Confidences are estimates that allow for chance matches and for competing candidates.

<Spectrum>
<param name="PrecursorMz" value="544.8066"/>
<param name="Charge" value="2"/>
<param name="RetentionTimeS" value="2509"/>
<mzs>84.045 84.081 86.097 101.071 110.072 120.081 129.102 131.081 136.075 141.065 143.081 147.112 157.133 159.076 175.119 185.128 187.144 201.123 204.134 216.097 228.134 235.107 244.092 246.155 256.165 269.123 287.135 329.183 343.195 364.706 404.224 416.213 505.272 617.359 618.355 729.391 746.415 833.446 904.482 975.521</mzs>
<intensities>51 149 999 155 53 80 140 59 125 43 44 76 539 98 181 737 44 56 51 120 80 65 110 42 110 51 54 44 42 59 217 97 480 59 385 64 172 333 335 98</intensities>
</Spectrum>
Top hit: LAASQLTGTAR
ID confidence: near certain
Error: +0.1 ppm | Explained intensity: 82% | Observed mass: 1087.599 Da | Order not fixed by the main ion series: G8-T9
Peak assignments: imm L/I (86.097); b2 (185.128); a2 (157.133); y5 (505.272); y6 (618.355); y9 (904.482); y8 (833.446); y4 (404.224); y1 (175.119); y7 (746.415); imm Q (101.071); int. SQ (216.097); b3 (256.165); y10 (975.521); int. AS (159.076); y7-NH3 (729.391); y7-H2O++ (364.706); int. AS-CO (131.081); int. ASQ (287.135); imm Q-NH3 (84.045); int. ASQ-H2O (269.123); int. AA (143.081); int. SQL (329.183); int. AS-H2O (141.065); y2 (246.155); b4 (343.195)

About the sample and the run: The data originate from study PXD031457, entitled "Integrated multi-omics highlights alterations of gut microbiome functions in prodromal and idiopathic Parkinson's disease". Conditions of this sample: organism: human gut metagenome; material: feces. Peptides were produced with trypsin as the protease. For these measurements the instrument was Q Exactive HF.